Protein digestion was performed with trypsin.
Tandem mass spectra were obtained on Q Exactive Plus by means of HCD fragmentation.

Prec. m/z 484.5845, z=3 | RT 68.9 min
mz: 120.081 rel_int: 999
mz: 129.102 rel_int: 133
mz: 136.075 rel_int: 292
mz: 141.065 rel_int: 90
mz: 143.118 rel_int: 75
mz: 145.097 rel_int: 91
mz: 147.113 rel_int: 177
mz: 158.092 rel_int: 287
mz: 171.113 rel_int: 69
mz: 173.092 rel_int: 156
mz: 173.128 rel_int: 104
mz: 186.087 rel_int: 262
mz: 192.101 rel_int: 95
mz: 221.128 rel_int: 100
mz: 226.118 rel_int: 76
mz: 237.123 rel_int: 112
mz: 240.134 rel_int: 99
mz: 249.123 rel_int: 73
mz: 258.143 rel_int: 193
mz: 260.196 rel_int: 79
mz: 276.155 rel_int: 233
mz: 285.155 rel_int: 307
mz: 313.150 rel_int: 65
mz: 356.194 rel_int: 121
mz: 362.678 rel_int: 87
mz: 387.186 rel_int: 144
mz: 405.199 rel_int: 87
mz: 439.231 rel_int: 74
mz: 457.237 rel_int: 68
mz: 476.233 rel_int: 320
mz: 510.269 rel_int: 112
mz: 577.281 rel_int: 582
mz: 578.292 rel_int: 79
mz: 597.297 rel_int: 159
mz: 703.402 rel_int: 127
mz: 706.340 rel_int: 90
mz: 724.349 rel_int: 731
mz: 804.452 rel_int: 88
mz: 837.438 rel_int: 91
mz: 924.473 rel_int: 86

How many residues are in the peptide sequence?
Residues: 14.

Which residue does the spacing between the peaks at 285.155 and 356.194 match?
The peaks are 71.039 apart, matching alanine (A) with residue mass 71.037.

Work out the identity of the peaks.
147.113	y1
276.155	y2
405.199	y3
476.233	y4
577.281	y5
724.349	y6
362.678	y6++
837.438	y7
924.473	y8
186.087	b2
285.155	b3
356.194	b4
457.237	b5
129.102	y1-H2O
258.143	y2-H2O
387.186	y3-H2O
706.340	y6-H2O
439.231	b5-H2O
510.269	b6-H2O
597.297	b7-H2O
158.092	a2
143.118	internal AV-CO
145.097	internal AT-CO
171.113	internal AV
173.092	internal AT
221.128	internal FT-CO
249.123	internal FT
120.081	imm(F)

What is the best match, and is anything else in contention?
{"NAVATASIFTAEEK": "very high"}

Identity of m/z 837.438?
Identity of m/z 837.438: y7 - the last 7 residues (IFTAEEK), charge 1+.

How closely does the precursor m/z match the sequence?
Taking 484.5841 as the calculated m/z, the error equals +0.9 ppm.

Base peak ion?
mz=120.081; ion=imm(F); description=the immonium ion of phenylalanine